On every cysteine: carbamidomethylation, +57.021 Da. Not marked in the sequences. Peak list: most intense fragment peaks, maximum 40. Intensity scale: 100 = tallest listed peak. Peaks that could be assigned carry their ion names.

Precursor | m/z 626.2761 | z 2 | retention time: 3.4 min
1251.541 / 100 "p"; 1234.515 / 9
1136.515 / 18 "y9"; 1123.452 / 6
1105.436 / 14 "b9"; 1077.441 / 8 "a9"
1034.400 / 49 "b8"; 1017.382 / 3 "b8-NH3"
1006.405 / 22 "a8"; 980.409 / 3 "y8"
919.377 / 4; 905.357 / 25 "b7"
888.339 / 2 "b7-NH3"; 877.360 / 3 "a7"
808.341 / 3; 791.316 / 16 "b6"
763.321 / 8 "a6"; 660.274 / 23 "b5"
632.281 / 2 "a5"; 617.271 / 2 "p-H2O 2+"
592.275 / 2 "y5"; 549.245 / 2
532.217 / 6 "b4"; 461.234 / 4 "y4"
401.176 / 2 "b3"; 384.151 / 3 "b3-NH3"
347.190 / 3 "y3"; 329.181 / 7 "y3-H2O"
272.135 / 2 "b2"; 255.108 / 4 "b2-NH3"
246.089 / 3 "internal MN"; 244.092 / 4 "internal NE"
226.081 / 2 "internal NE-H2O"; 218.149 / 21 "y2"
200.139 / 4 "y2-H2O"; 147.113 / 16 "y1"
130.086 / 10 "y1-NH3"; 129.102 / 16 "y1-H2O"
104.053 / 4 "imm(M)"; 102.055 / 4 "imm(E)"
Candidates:
* DREMQMNEAK - 0.99
Mods: none
Molecular formula: C48H82N16O19S2
Calculated mass: 1250.5384 Da
Intensity explained: 95%
Backbone bonds with an ion: 9 of 9
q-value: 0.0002
Precursor neutral mass: 1250.538 Da
Order taken from the database: none

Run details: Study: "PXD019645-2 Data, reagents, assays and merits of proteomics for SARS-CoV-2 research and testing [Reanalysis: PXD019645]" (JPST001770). Digestion: trypsin. MS/MS acquired on Orbitrap Fusion Lumos.